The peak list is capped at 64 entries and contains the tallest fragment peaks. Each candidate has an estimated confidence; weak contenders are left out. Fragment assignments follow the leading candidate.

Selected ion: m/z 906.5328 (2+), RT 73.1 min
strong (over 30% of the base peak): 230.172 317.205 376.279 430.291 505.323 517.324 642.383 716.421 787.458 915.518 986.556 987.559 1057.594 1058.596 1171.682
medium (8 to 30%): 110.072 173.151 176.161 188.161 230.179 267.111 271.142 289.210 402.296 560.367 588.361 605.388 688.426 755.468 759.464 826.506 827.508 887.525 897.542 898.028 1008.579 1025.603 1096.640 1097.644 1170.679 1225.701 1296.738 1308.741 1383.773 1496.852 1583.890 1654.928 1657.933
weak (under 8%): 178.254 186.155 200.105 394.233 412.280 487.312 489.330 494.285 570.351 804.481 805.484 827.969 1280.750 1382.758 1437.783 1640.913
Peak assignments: Imm-H (110.072) | int. AQ (200.105) | cleaved tag (230.172) | int. HE (267.111) | int. AQA (271.142) | a1 (289.210) | b1 (317.205) | y1 (376.279) | a2 (402.296) | b2-H2O (412.280) | b2 (430.291) | y2-H2O (487.312) | a3 (489.330) | y2 (505.323) | b3 (517.324) | a4 (560.367) | b4-H2O (570.351) | b4 (588.361) | y3 (642.383) | a5 (688.426) | b5 (716.421) | y4 (755.468) | a6 (759.464) | b6 (787.458) | y5 (826.506) | a7 (887.525) | y6 (897.542) | b7 (915.518) | b8 (986.556) | y7-NH3 (1008.579) | y7 (1025.603) | b9 (1057.594) | y8 (1096.640) | y8 isotope (1097.644) | b10 (1170.679)
Proposed peptides:
  (+229.16)-SISAQAQAALHEK(+229.16), near certain
PTMs: a TMT 6/10/11-plex tag on the N-terminus and a TMT 6/10/11-plex tag on K13 | Formula: C73[13C]8H136N20[15N]2O24 | Calculated monoisotopic mass: 1811.0307 Da | Cleavages seen: 12 of 12 | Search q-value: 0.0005 | Source protein: Binding-protein-dependent transport systems inner membrane component (Dhaf_3020, B8FZY2) | Taxon: Desulfitobacterium hafniense

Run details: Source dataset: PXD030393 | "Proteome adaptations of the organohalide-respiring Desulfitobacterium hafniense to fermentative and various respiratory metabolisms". Organism of origin: Desulfitobacterium hafniense DCB-2. Proteins were proteolysed with trypsin. The instrument was Orbitrap Fusion Lumos, and the fragmentation method was HCD.